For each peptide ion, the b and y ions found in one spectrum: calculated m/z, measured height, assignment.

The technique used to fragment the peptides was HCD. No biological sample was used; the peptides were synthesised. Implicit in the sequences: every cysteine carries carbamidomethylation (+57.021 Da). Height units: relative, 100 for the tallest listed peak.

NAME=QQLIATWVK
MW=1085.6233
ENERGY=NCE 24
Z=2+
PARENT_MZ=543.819
Mass;intensity;Ion
147.11;9;y1
246.18;6;y2
257.12;13;b2
359.22;1;y6++
370.21;5;b3
415.76;5;y7++
432.26;7;y3
533.31;22;y4
604.35;100;y5
717.43;43;y6
830.51;42;y7
958.57;1;y8

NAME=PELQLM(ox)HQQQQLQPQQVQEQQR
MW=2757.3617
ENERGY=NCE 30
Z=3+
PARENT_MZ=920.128
Mass;intensity;Ion
175.12;4;y1
227.10;16;b2
303.18;3;y2
340.19;8;b3
431.24;5;y3
468.25;7;b4
497.24;1;b8++
560.28;7;y4
561.27;7;b9++
570.79;24;y9++
581.33;4;b5
625.30;14;b10++
634.82;2;y10++
688.34;15;y5
689.33;35;b11++
691.36;1;y11++
728.36;4;b6
745.87;9;b12++
787.41;13;y6
809.90;8;b13++
865.42;4;b7
915.46;18;y7
993.48;5;b8
1043.52;6;y8
1121.54;5;b9
1140.58;100;y9
1249.60;5;b10
1268.63;11;y10
1377.66;4;b11
1381.72;4;y11
1490.74;4;b12
1618.80;4;b13

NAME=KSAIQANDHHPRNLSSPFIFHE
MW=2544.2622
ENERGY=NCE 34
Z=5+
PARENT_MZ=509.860
Mass;intensity;Ion
148.06;14;y1
216.13;5;b2
264.66;3;b5++
273.14;5;y4++
285.12;100;y2
287.17;10;b3
395.20;26;y6++
400.26;14;b4
432.19;64;y3
483.24;3;b9++
490.58;4;b13+++
528.28;10;b14+++
538.77;2;y9++
545.27;55;y4
551.77;10;b10++
557.29;26;b15+++
586.30;59;b16+++
618.65;2;b17+++
649.65;1;y16+++
667.67;1;b18+++
673.33;4;y17+++
692.34;17;y5
705.37;2;b19+++
722.37;3;y12++
735.37;2;b13++
789.39;5;y6
790.90;1;y13++
791.91;3;b14++
806.40;8;y21+++
828.42;6;b8
835.43;5;b15++
878.95;6;b16++
965.48;4;b9